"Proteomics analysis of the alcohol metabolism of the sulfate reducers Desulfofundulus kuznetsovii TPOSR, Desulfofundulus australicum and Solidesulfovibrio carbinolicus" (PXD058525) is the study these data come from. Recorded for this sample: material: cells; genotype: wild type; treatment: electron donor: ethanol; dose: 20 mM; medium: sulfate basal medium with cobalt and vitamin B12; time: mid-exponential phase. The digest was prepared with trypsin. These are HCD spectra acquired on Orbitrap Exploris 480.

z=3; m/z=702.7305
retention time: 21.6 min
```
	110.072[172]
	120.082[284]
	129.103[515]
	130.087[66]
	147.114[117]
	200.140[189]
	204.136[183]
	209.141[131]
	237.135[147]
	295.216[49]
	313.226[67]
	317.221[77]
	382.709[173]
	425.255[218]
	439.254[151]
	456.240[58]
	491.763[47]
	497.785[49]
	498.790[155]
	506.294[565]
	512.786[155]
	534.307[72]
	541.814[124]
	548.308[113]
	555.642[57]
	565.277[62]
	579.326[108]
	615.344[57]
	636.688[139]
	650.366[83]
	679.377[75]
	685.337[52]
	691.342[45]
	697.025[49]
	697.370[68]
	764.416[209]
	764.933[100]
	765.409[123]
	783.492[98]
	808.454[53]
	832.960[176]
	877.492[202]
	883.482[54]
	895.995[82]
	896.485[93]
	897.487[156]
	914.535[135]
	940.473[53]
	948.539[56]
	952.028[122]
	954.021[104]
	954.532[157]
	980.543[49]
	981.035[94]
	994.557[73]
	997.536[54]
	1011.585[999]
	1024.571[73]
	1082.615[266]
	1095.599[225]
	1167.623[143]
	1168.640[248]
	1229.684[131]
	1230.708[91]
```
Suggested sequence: AKIEHANIFAPMNRPVLGK [99%]
Mods: none; Formula: C95H156N28O24S; Calculated monoisotopic mass: 2105.1568 Da; Mass error: +6.1 ppm; Matched intensity: 71%; Bonds covered: 14 of 18; Source protein: Anthranilate synthase component I (C3Y92_17745, A0A4P6HU30); Residues: 171-189; Order not fixed by the main ion series: A1-K2, N13-V16
Annotation:
  110.072 immonium H
  120.082 immonium F
  129.103 y1-H2O
  130.087 y1-NH3
  147.114 y1
  200.140 b2
  204.136 y2
  295.216 b3-H2O
  313.226 b3
  317.221 y3
  382.709 b7++
  439.254 b8++
  497.785 y9-NH3++
  506.294 y9++
  512.786 b9++
  541.814 y10++
  548.308 b10++
  579.326 b5
  615.344 y11++
  650.366 b6
  764.416 b7
  783.492 y7
  832.960 y15++
  877.492 b8
  897.487 y16++
  914.535 y8
  952.028 b17++
  954.021 y17++
  954.532 y17++ isotope
  980.543 b18++
  994.557 y9-NH3
  1011.585 y9
  1024.571 b9
  1082.615 y10
  1095.599 b10
  1229.684 y11